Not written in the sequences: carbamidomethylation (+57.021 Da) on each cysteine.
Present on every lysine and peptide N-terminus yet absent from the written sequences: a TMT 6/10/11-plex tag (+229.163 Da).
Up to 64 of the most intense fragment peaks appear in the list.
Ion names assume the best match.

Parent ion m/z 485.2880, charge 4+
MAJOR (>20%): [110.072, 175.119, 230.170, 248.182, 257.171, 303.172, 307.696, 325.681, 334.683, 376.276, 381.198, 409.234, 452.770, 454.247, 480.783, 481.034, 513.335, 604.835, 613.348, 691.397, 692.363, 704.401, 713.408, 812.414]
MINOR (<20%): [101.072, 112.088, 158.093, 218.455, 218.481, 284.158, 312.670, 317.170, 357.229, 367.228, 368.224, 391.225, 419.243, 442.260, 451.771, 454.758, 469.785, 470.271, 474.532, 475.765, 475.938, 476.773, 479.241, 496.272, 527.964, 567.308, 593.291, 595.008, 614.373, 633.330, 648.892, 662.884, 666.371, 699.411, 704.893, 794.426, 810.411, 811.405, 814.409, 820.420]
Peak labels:
| m/z | ion |
|---|---|
| 376.276 | y1+ |
| 513.335 | y2+ |
| 257.171 | y2++ |
| 307.696 | y3++ |
| 357.229 | y4++ |
| 419.243 | y9+++ |
| 613.348 | b9++ |
| 409.234 | b9+++ |
| 662.884 | b10++ |
| 442.260 | b10+++ |
| 713.408 | b11++ |
| 475.938 | b11+++ |
| 604.835 | b9-NH3++ |
| 704.401 | b11-H2O++ |
| 704.893 | b11-NH3++ |
| 480.783 | precursor-H2O++++ |
| 481.034 | precursor-NH3++++ |
| 110.072 | imm(H) |
| 112.088 | imm(R-NH3) |
| 230.170 | tag ion |
Peptide candidates:
1. RPTVRPSSDVTHK, probability 90%
PTMs: only the fixed ones
Elemental formula: C78[13C]8H146N24[15N]2O24
Monoisotopic mass: 1937.1212 Da
Mass error: +0.9 ppm
Bond coverage: 5 of 12
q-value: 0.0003
Measured neutral mass: 1937.123 Da

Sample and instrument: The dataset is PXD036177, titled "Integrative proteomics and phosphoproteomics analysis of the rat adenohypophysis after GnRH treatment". This one is from Rattus norvegicus. The sample: material: adenohypophysis; multiplexed conditions: negative control and GnRH (gonadorelin) treated. Cleavage enzyme: trypsin. Which instrument and fragmentation? Q Exactive HF and HCD.